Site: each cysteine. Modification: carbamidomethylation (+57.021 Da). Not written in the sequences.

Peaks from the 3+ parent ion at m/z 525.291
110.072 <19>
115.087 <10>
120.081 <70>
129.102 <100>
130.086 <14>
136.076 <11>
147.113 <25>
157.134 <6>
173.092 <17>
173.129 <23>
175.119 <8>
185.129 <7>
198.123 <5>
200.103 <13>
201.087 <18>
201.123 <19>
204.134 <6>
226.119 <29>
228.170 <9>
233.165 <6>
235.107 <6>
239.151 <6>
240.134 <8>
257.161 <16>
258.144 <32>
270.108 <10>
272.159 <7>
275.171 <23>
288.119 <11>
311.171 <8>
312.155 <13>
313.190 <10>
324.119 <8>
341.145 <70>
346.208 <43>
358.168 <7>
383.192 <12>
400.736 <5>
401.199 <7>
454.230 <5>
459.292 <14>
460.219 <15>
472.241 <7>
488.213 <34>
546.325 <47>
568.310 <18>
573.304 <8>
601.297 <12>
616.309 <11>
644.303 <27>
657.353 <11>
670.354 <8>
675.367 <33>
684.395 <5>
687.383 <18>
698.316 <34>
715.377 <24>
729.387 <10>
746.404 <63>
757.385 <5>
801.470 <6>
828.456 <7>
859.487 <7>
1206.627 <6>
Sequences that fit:
1. VKPQDFIAESLAQK	0.99
Chemical formula: C71H116N18O22
Theoretical neutral mass: 1572.8512 Da
Explained intensity: 74%
Backbone bonds with an ion: 10 of 13
Order taken from the database: V1-K2, P3-D5
Matched peaks: 120.081: immonium F, 129.102: y1-H2O, 130.086: y1-NH3, 147.113: y1, 157.134: int IA-CO, 173.092: int AE-CO, 173.129: int SL-CO, 185.129: int IA, 198.123: int PQ-CO, 200.103: int AQ, 201.087: int AE, 201.123: int SL, 226.119: int PQ, 228.170: b2, 257.161: y2-H2O, 258.144: y2-NH3, 270.108: int AES-H2O, 272.159: int SLA, 275.171: y2, 288.119: int AES, 341.145: int PQD, 346.208: y3, 459.292: y4, 488.213: int PQDF, 546.325: y5, 568.310: b5, 601.297: int PQDFI, 657.353: y6-H2O, 675.367: y6, 687.383: a6, 715.377: b6, 746.404: y7, 828.456: b7, 859.487: y8

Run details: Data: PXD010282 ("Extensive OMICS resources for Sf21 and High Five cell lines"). The study's record names Spodoptera frugiperda and Trichoplusia ni. Sample details: strain: Sf21; material: cells; extract: tryptic peptides, high pH reversed-phase prefractionated; method: MaxQuant Andromeda peak list, HCD FTMS. Protease: trypsin. Fragments with a clear isotope pattern were recalculated as singly charged ions.